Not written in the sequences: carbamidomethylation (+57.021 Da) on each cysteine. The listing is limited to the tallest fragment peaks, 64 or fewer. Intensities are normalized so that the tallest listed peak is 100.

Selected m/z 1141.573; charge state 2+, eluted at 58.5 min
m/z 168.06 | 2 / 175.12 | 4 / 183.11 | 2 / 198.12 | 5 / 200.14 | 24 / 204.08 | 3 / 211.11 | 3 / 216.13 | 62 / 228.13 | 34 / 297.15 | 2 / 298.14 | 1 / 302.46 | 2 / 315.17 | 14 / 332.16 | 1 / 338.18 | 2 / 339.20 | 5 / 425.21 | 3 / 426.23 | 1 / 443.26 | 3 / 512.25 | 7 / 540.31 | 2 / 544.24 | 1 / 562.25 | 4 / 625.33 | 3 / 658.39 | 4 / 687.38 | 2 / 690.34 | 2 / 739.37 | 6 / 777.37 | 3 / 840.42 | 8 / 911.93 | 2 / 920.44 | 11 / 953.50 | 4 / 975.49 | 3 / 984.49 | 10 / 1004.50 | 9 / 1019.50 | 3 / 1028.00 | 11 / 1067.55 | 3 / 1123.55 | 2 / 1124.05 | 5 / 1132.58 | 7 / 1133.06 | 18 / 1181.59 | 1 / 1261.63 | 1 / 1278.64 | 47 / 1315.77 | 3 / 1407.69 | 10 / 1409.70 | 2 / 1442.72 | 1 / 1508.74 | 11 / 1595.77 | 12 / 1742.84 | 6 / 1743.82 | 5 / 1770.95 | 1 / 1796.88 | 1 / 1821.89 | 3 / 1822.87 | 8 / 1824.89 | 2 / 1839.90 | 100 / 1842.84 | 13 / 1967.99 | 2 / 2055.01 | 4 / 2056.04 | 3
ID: NISKPFSTEPNNLTNLSSYR - 99%
Calculated monoisotopic mass: 2281.1339 Da | Explained intensity: 89% | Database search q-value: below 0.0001 | Source protein: Large ribosomal subunit protein eL28 (A0A7M7T695) | Position in protein: 22-41 | Protein's organism: Nasonia vitripennis | Observed mass: 2281.131 Da | Residues the ladder does not order: N1-I2
Identified fragments:
m/z 168.06 | 2 none / 175.12 | 4 y1 / 183.11 | 2 none / 198.12 | 5 int SK-H2O / 200.14 | 24 a2 / 204.08 | 3 none / 211.11 | 3 b2-NH3 / 216.13 | 62 int SK / 228.13 | 34 b2 / 297.15 | 2 b3-H2O / 298.14 | 1 b3-NH3 / 302.46 | 2 none / 315.17 | 14 b3 / 332.16 | 1 int PFS / 338.18 | 2 y2 / 339.20 | 5 none / 425.21 | 3 y3 / 426.23 | 1 b4-NH3 / 443.26 | 3 b4 / 512.25 | 7 y4 / 540.31 | 2 b5 / 544.24 | 1 none / 562.25 | 4 int PFSTE / 625.33 | 3 y5 / 658.39 | 4 none / 687.38 | 2 b6 / 690.34 | 2 none / 739.37 | 6 y6 / 777.37 | 3 none / 840.42 | 8 y7 / 911.93 | 2 y16-NH3++ / 920.44 | 11 y16++ / 953.50 | 4 y8 / 975.49 | 3 y17-H2O++ / 984.49 | 10 y17++ / 1004.50 | 9 b9 / 1019.50 | 3 y18-NH3++ / 1028.00 | 11 y18++ / 1067.55 | 3 y9 / 1123.55 | 2 none / 1124.05 | 5 none / 1132.58 | 7 prec-H2O++ / 1133.06 | 18 prec-NH3++ / 1181.59 | 1 y10 / 1261.63 | 1 y11-NH3 / 1278.64 | 47 y11 / 1315.77 | 3 none / 1407.69 | 10 y12 / 1409.70 | 2 none / 1442.72 | 1 b13 / 1508.74 | 11 y13 / 1595.77 | 12 y14 / 1742.84 | 6 y15 / 1743.82 | 5 none / 1770.95 | 1 none / 1796.88 | 1 none / 1821.89 | 3 y16-H2O / 1822.87 | 8 y16-NH3 / 1824.89 | 2 none / 1839.90 | 100 y16 / 1842.84 | 13 none / 1967.99 | 2 y17 / 2055.01 | 4 y18 / 2056.04 | 3 none

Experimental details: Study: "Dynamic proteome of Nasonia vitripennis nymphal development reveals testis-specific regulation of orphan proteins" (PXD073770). Species: Nasonia vitripennis. The protein sample was treated with trypsin for digestion. Instrument for these spectra: Q Exactive HF.